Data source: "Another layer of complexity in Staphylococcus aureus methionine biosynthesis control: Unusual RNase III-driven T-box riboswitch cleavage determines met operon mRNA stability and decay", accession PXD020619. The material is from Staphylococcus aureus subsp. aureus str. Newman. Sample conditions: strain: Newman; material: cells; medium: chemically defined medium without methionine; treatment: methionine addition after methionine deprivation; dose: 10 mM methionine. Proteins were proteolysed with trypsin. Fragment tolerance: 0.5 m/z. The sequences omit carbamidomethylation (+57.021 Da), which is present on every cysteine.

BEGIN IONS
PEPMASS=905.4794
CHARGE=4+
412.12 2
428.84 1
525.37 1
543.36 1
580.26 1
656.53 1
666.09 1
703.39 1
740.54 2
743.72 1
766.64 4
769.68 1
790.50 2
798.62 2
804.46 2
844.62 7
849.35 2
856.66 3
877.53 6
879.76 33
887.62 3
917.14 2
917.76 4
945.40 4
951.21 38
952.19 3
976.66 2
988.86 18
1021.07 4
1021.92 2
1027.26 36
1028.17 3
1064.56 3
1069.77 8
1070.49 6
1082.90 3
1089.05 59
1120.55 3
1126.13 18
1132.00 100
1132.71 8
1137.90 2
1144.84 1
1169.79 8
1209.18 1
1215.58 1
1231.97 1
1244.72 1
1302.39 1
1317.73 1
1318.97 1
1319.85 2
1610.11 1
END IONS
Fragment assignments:
y21 3+ 766.64
y7 790.50
y24 3+ 879.76
y8-H2O 887.62
y26 3+ 951.21
y27 3+ 988.86
y28 3+ 1027.26
y29 3+ 1069.77
y30 3+ 1089.05
y20 2+ 1120.55
y31 3+ 1132.00
Best hit: ILEGQDITLPELGRELENITGHTIADSTGEIKR, 0.99
Precursor error: -0.4 ppm | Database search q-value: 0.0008 | Species: Staphylococcus aureus